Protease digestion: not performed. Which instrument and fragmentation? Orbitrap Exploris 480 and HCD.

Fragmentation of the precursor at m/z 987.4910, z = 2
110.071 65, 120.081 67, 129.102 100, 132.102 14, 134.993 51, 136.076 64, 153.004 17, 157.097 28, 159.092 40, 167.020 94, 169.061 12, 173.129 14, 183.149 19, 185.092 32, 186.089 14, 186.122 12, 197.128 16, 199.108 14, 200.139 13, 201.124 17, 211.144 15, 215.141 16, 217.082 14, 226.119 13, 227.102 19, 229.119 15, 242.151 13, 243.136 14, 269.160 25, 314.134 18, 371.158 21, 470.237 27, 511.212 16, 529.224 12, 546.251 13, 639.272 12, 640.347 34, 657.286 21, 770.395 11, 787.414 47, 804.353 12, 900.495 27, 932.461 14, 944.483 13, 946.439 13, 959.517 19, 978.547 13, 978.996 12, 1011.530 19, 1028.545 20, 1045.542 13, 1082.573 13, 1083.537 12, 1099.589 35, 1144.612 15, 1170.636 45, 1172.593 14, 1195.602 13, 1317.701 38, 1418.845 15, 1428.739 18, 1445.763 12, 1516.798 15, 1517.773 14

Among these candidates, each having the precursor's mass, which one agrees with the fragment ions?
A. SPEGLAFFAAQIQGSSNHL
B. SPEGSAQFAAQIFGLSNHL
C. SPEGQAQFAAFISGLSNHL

Which one? B, SPEGSAQFAAQIFGLSNHL. b and y ion matches: 6 for A, 19 for B and 7 for C.

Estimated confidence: very strong, 99%
What each peak is:
* 120.081 = imm(F)
* 110.071 = imm(H)
* 787.414 = y7
* 1170.636 = y11
* 1317.701 = y12
* 1099.589 = y10
* 640.347 = y6
* 185.092 = b2
* 157.097 = a2
* 900.495 = y8
* 470.237 = y4
* 269.160 = y2
* 371.158 = b4
* 657.286 = b7
* 1028.545 = y9
* 227.102 = PE internal
* 1011.530 = y9-NH3
* 314.134 = b3
* 1428.739 = y13-NH3
* 201.124 = LS internal
* 511.212 = b6-H2O
* 1516.798 = y14
* 173.129 = LS-CO internal
* 132.102 = y1
* 199.108 = PE-CO internal
* 1082.573 = y10-NH3
* 946.439 = b10
* 242.151 = QI internal
* 1445.763 = y13
* 639.272 = b7-H2O
* 804.353 = b8
* 529.224 = b6
* 770.395 = y7-NH3